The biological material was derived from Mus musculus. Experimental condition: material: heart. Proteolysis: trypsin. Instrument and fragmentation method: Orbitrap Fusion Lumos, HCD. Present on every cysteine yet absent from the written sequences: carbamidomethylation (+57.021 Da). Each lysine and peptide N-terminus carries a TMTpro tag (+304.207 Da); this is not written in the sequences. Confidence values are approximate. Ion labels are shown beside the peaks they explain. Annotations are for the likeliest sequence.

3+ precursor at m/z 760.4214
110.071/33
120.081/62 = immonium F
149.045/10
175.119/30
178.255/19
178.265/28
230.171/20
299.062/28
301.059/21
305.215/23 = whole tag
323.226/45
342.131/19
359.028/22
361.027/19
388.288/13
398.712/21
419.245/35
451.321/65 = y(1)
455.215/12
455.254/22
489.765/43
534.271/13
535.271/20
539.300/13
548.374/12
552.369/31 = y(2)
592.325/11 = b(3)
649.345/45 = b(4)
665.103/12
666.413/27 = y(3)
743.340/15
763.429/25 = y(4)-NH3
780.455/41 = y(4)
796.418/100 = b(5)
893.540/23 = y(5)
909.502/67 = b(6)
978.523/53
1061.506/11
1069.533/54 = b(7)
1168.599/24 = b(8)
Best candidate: TGEGFLCVFAINNTK [very high]
Modifications: only the fixed ones
Monoisotopic mass: 2278.2277 Da
Precursor mass error: +6.4 ppm
Explained intensity: 50%
Backbone bonds with an ion: 11 of 14
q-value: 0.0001
Residues whose order the peaks leave open: T1-E3, F9-A10